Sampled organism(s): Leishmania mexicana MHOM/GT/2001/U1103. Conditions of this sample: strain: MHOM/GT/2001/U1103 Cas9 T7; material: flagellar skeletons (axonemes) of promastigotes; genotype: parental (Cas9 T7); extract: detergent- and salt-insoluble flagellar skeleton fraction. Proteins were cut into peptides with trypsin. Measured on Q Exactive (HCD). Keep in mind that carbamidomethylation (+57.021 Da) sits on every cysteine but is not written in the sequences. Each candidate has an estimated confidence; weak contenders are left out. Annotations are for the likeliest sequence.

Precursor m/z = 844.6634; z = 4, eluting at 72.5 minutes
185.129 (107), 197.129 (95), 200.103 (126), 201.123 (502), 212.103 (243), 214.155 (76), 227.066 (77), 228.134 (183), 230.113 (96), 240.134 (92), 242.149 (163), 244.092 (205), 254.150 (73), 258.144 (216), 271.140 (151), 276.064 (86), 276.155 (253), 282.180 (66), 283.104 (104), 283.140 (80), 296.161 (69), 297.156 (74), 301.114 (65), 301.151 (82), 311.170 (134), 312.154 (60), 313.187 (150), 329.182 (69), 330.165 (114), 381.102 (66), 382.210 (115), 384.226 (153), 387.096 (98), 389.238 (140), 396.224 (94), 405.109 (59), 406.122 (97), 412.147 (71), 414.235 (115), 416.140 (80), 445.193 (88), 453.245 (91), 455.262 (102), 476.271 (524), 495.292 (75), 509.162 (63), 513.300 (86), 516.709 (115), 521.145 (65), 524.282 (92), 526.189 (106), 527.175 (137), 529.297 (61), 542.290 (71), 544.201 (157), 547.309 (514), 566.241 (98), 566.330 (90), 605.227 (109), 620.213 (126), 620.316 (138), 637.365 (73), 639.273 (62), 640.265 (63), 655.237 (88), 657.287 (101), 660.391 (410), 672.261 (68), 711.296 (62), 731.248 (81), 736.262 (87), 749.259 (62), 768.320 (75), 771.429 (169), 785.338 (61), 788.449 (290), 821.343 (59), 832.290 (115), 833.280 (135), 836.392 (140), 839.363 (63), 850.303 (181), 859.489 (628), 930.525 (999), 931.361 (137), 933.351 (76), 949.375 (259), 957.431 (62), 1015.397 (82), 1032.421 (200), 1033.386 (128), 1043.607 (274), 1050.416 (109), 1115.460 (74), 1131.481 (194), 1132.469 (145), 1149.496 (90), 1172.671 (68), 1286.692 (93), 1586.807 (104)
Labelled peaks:
y9: 930.525
y8: 859.489
y4: 476.271
y5: 547.309
b2: 201.123
y6: 660.391
y7: 788.449
y10: 1043.607
b8: 949.375
y2: 276.155
internal QT-H2O: 212.103
y2-H2O: 258.144
internal NE: 244.092
b9-H2O: 1032.421
b10-H2O: 1131.481
internal VQ: 228.134
b7: 850.303
y7-NH3: 771.429
internal LQ: 242.149
internal QIAA: 384.226
internal AAQ: 271.140
internal ALQ: 313.187
b10-NH3: 1132.469
y3: 389.238
b8-H2O: 931.361
b7-NH3: 833.280
internal VQT-H2O: 311.170
b9-NH3: 1033.386
internal AQ: 200.103
b7-H2O: 832.290
internal NVTV: 414.235
b3: 330.165
b9: 1050.416
b5: 605.227
internal AL: 185.129
y15: 1586.807
internal GNE-H2O: 283.104
internal EDC-H2O: 387.096
internal CMN: 406.122
internal QT: 230.113
y12: 1286.692
b10: 1149.496
b4: 445.193
b6: 736.262
y10-H2O^2: 513.300
internal DC: 276.064
internal QTA: 301.151
internal GNED: 416.140
internal QTA-H2O: 283.140
internal LQ-CO: 214.155
internal VQT: 329.182
internal GNE: 301.114
internal DCMN: 521.145
y5-H2O: 529.297
b3-H2O: 312.154
internal EDC: 405.109
Proposed sequence: SLEDCMNVTVVQTALQGNEDQIAAQLASIEK (confidence 99%)
Chemical formula: C140H235N39O53S2
Monoisotopic mass: 3374.6334 Da
Precursor mass error: -2.6 ppm
Intensity explained: 73%
Bond coverage: 20 of 30
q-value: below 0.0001
From protein: Paraflagellar rod protein 2C (LMXM_16_1430, E9AQV6)
Location: 252-282
Observed mass: 3374.624 Da